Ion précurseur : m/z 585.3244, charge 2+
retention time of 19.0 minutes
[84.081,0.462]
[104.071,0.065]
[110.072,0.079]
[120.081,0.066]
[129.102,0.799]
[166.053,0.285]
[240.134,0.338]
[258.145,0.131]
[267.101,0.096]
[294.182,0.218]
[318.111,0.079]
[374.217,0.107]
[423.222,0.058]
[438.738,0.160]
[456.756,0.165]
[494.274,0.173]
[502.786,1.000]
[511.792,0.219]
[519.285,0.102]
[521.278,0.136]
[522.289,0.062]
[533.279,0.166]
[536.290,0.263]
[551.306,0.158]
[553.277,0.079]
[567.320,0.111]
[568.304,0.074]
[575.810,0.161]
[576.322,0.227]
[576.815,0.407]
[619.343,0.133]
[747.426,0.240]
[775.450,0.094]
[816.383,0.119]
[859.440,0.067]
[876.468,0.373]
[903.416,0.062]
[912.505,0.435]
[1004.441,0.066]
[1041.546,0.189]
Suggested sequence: KEHRPVEKF - 99%
PTMs: none; Molecular formula: C53H84N16O14; Error: -0.9 ppm; Cleavages seen: 8 of 8; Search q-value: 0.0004; Protein: Mitotic spindle assembly checkpoint protein MAD2B (MAD2L2, Q9UI95); Organism: Homo sapiens; Measured neutral mass: 1168.634 Da; Residues whose order the peaks leave open: none
Annotation: 84.08: imm. K-NH3, 110.07: imm. H, 120.08: imm. F, 240.13: b2-H2O, 258.15: b2, 294.18: y2, 374.22: b6^2+, 423.22: y3, 438.74: b7^2+, 456.76: y7^2+, 494.27: b8-NH3^2+, 502.79: b8^2+, 521.28: y8^2+, 522.29: y4, 551.31: b4, 576.32: p-H2O^2+, 576.82: p-NH3^2+, 619.34: y5, 747.43: b6, 775.45: y6, 859.44: b7-NH3, 876.47: b7, 912.51: y7, 1041.55: y8

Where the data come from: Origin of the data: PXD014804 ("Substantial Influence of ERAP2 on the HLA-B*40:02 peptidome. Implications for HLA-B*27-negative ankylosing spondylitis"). Sample source (organism): Homo sapiens. Experimental condition: strain: HMy2.C1R transfected with HLA-B*40:02; material: B lymphoblastoid cells; extract: HLA class I-bound peptides (W6/32 immunoaffinity, acid elution). Enzyme: none (no digestion step). Which instrument and fragmentation? Q Exactive and HCD.